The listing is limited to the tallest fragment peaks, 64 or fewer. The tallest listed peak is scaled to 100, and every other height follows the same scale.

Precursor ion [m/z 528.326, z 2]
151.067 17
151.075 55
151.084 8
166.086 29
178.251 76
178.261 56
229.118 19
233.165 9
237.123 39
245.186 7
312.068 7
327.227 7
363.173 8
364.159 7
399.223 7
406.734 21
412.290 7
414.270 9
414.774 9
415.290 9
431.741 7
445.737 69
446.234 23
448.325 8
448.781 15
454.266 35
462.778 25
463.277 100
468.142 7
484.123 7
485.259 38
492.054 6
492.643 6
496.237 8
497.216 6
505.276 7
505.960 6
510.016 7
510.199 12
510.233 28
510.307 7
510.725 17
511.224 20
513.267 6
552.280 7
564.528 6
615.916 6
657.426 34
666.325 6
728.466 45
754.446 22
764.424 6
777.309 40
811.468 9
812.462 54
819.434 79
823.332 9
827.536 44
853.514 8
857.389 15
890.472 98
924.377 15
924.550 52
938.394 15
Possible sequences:
1) LDVANKIGII | almost certain, 99%
Modifications: none | Calculated mass: 1054.6386 Da | Share of listed intensity explained: 24% | Bonds covered: 8 of 9 | Protein: Large ribosomal subunit protein uL23 (RPL23A, P62750) | Neutral mass: 1054.637 Da | Order taken from the database: L1-D2
Labelled peaks:
245.186  y2
415.290  y4
657.426  y6
728.466  y7
827.536  y8
414.270  y8^2
229.118  b2
399.223  b4
513.267  b5
754.446  b7
811.468  b8
924.550  b9
462.778  b9^2
496.237  b5-NH3
454.266  b9-NH3^2
412.290  internal KIGI
414.774  y8^2 M+1

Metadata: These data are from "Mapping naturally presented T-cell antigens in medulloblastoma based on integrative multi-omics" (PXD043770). The sample material stems from Homo sapiens. Conditions of this sample: material: brain tumor tissue; clinical group: medulloblastoma; extract: HLA class I immunoprecipitation (W6/32). Proteolytic digestion was not part of the sample preparation. Setup: Orbitrap Fusion Lumos, CID.